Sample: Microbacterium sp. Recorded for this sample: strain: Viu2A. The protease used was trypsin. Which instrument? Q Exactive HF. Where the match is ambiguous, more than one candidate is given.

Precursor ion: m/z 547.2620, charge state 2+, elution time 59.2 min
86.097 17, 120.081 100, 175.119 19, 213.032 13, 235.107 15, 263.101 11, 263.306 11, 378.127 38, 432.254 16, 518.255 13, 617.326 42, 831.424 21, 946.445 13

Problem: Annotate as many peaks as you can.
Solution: 120.081 -> immonium F; 617.326 -> y5; 378.127 -> b3; 831.424 -> y7; 175.119 -> y1; 235.107 -> a2; 518.255 -> y4; 946.445 -> y8; 263.101 -> b2

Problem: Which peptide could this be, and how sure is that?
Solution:
1) FDDVVDEVR: confident, 99%

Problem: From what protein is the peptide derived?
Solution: Phospho-2-dehydro-3-deoxyheptonate aldolase (MTE01_07370, A0A4Y3QI09, Microbacterium testaceum), residues 366 to 374; the same sequence is also encoded elsewhere (other genes: 5).